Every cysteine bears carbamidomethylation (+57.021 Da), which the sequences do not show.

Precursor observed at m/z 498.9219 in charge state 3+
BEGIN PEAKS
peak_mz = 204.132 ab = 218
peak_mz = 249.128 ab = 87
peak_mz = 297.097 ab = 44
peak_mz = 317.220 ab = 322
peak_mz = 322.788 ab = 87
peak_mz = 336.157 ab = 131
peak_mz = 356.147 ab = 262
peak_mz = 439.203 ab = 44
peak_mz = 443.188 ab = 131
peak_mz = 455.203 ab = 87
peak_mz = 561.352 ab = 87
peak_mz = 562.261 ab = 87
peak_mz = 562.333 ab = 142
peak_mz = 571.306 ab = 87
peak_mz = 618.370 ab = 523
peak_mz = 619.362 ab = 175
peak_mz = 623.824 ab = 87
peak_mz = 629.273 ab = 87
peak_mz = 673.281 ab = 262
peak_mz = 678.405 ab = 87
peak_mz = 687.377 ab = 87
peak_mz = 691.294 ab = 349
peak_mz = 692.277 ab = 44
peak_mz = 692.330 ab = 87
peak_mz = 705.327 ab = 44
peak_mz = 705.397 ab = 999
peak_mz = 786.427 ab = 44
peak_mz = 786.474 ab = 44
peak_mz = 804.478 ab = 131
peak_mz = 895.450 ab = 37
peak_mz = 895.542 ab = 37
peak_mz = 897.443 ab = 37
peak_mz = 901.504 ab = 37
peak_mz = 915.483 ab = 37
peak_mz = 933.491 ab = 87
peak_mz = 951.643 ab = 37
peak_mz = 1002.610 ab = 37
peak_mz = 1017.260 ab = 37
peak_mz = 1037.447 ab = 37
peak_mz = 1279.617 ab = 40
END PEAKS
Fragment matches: 204.132 y2 | 317.220 y3 | 336.157 b3 | 356.147 internal PEE | 561.352 y5 | 562.261 b5 | 571.306 y11-H2O²⁺ | 618.370 y6 | 623.824 y12²⁺ | 673.281 b6-H2O | 687.377 y7-H2O | 691.294 b6 | 705.397 y7 | 804.478 y8 | 915.483 y9-H2O | 933.491 y9
Best hit: TFSPEEVSGMILGK, 99%
PTMs: none
Molecular formula: C66H107N15O22S
Theoretical neutral mass: 1493.7436 Da
Precursor error: +0.2 ppm
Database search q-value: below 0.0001

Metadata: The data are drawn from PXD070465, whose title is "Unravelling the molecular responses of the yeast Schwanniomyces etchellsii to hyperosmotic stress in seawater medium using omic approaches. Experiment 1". Conditions of this sample: organism: Schwanniomyces etchellsii; strain: CECT 11406; material: yeast cells. Proteolysis: trypsin. Acquisition was done on TripleTOF 6600+.